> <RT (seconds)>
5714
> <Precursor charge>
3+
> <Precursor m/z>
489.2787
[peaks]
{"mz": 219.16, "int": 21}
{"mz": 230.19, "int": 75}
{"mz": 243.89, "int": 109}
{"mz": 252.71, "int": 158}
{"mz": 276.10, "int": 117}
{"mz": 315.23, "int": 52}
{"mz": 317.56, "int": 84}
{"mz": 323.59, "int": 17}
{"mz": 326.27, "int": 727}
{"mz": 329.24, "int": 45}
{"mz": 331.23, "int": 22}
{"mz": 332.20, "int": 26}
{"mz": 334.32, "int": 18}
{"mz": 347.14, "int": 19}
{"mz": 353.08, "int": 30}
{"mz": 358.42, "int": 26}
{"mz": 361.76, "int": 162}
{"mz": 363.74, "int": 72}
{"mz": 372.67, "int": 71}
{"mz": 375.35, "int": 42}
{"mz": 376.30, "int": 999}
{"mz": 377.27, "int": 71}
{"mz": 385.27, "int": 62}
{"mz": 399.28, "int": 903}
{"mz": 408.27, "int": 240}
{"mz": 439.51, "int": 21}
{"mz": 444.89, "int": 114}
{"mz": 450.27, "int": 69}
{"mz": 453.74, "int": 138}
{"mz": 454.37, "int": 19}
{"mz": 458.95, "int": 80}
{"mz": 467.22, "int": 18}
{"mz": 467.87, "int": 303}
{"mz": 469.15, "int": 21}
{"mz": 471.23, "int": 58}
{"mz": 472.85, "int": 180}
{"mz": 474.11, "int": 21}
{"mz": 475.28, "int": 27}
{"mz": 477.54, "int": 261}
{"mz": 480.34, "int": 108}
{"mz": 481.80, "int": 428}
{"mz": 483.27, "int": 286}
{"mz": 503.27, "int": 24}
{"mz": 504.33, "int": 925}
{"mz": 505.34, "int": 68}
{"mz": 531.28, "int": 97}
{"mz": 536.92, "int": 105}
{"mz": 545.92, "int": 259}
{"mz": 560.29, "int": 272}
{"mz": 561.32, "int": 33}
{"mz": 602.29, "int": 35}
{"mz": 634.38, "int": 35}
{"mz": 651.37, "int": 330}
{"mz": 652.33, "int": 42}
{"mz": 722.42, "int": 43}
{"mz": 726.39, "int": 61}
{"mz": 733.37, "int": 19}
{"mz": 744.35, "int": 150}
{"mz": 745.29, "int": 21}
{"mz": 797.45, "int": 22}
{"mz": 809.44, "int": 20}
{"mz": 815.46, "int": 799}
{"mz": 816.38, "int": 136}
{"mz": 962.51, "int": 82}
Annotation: 252.71 = y2²⁺; 326.27 = y3²⁺; 329.24 = b4²⁺; 361.76 = y4²⁺; 363.74 = b5-H2O²⁺; 372.67 = b5²⁺; 376.30 = y1; 377.27 = y1 M+1; 399.28 = b6-H2O²⁺; 408.27 = b6²⁺; 444.89 = y6-H2O²⁺; 453.74 = y6²⁺; 472.85 = b7-H2O²⁺; 481.80 = b7²⁺; 483.27 = parent-H2O³⁺; 504.33 = y2; 505.34 = y2 M+1; 536.92 = b8-H2O²⁺; 545.92 = b8²⁺; 560.29 = b3; 561.32 = b3 M+1; 634.38 = y3-NH3; 651.37 = y3; 652.33 = y3 M+1; 722.42 = y4; 726.39 = b5-H2O; 744.35 = b5; 745.29 = b5 M+1; 797.45 = b6-H2O; 809.44 = y5; 815.46 = b6; 816.38 = b6 M+1; 962.51 = b7
First choice: (+229.16)-SGWPSAFQK(+229.16) (confident, 99%)
Chemical formula: C63[13C]8H106N14[15N]2O17
Observed mass: 1464.814 Da

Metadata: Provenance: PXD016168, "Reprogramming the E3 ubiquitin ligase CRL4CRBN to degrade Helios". Origin (species): Homo sapiens. Conditions of this sample: run type: fraction series; strain: Jurkat; material: cells; health: T-cell acute lymphoblastic leukemia cell line; time: 4 hours; tmt channels: vehicle (DMSO) x3, ALV1 1 µM, ALV2 1 µM; fraction: 3. Protease for the digest: trypsin. Acquisition: CID on Orbitrap Fusion Lumos. MS2 resolution: low (0.5 m/z tolerance).